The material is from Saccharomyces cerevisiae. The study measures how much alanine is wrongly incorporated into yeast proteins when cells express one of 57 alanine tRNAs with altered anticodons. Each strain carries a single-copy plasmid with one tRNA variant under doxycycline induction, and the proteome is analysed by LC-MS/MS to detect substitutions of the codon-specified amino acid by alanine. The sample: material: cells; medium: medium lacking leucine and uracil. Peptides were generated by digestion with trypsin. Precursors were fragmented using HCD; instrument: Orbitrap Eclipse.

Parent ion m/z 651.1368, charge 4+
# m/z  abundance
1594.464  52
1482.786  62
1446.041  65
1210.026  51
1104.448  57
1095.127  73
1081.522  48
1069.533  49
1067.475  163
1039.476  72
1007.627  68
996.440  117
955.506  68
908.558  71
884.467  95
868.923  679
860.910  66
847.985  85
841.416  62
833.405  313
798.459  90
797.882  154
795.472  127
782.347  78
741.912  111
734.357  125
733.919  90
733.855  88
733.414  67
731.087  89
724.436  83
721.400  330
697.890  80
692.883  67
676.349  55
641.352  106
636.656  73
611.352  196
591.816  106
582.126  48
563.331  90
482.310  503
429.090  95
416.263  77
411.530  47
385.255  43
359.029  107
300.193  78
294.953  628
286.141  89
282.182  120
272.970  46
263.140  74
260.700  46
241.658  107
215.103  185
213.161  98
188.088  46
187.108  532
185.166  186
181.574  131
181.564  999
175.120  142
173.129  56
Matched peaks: y1+ 175.120; a2+ 185.166; b2+ 213.161; y4++ 241.658; b3-H2O+ 282.182; b3+ 300.193; y3+ 385.255; y4+ 482.310; y5+ 611.352; b12-NH3++ 676.349; y6+ 724.436; y7+ 795.472; y8+ 908.558; y9+ 1007.627; y19++ 1095.127
Matches:
1. IVSLPK[Acetyl]ADDIHHLLVLAIEPPLR: 99%
Modifications: acetylation on K6
Theoretical neutral mass: 2600.5054 Da
Intensity explained: 22%
Protein match: FACT complex subunit POB3 (POB3, Q04636)
Protein positions: 285-307
Measured neutral mass: 2600.518 Da
Residues the ladder does not order: I1-V2, P5-L14, P21-L22